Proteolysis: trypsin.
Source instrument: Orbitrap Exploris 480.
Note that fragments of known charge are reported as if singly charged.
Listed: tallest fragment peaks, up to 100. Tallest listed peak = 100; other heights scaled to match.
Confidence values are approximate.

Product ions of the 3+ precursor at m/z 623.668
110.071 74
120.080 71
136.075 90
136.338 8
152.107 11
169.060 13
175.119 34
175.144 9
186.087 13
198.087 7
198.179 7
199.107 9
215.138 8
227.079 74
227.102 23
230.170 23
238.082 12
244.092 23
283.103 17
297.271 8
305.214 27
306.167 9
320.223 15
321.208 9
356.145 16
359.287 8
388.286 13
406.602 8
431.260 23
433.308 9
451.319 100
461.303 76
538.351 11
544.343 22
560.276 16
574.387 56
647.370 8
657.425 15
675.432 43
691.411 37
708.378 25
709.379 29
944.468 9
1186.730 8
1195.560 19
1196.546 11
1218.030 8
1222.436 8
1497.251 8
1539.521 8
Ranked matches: {"[+304.2071]-GVITPEEMPHAIDR": 0.90}
Monoisotopic mass: 1867.9787 Da
Measured neutral mass: 1867.982 Da
What each peak is: 175.12 y1 | 306.17 y5(2+) | 708.38 y6 | 461.30 b2 | 574.39 b3 | 675.43 b4 | 657.43 b4-H2O | 433.31 a2 | 356.15 internal PEE | 110.07 imm H | 305.21 tag ion